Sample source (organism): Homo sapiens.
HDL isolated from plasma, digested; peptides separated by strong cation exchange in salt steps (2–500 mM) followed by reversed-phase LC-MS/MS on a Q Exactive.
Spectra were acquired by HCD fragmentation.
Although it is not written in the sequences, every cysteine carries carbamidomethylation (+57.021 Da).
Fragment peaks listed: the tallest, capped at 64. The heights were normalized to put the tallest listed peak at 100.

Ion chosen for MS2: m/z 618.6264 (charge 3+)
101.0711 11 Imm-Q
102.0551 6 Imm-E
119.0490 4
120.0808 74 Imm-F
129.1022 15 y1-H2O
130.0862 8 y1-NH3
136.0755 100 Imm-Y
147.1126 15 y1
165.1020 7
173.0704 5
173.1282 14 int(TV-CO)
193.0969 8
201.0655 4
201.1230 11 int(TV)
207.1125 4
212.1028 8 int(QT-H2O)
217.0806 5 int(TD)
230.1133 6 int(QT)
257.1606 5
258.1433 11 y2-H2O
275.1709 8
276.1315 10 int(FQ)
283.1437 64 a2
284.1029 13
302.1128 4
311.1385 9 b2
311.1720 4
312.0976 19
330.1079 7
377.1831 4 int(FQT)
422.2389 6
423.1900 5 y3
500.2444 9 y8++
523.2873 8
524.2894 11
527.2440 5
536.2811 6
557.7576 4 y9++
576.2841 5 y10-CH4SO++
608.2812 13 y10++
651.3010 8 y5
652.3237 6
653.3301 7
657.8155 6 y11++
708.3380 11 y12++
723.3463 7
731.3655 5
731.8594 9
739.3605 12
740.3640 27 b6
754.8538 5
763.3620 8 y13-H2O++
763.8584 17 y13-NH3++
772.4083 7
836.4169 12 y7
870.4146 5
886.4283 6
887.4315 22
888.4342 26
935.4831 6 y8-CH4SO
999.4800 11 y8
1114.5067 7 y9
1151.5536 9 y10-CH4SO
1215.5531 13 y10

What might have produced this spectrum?
1. YFQTVTDYGKDLM(ox)EK 0.99